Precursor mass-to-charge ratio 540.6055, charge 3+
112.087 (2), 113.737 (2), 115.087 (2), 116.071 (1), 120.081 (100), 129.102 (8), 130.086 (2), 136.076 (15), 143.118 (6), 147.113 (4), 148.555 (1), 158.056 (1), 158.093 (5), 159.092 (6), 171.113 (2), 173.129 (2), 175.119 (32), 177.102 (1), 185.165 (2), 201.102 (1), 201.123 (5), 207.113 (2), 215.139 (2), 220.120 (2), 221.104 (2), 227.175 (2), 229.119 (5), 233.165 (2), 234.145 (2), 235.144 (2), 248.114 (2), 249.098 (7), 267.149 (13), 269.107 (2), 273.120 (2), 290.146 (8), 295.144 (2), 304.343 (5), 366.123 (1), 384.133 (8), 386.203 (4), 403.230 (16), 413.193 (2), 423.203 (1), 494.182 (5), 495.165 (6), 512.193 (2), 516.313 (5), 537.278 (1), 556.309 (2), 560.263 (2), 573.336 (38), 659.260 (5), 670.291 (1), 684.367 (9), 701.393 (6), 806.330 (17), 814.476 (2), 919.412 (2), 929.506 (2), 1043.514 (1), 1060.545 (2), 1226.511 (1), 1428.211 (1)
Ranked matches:
  FFQHMDIQGLLDR - confident
Modifications: none; Calculated mass: 1618.7926 Da; Error: +1.3 ppm; Share of listed intensity explained: 75%; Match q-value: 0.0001; Neutral mass: 1618.795 Da
Peak assignments:
112.087  imm(R-NH3)
120.081  imm(F)
143.118  internal GL-CO
158.093  y1-NH3
171.113  internal GL
175.119  y1
201.123  internal DI-CO
227.175  internal LL
229.119  internal DI
267.149  a2
269.107  internal HM
273.120  y2-NH3
290.146  y2
295.144  b2
384.133  internal HMD
386.203  y3-NH3
403.230  y3
413.193  internal FQH
423.203  b3
512.193  internal QHMD
516.313  y4
556.309  y5-NH3
560.263  b4
573.336  y5
684.367  y6-NH3
701.393  y6
806.330  b6
814.476  y7
919.412  b7
929.506  y8
1043.514  y9-NH3
1060.545  y9

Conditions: Digest: trypsin. The spectra were recorded on Q Exactive.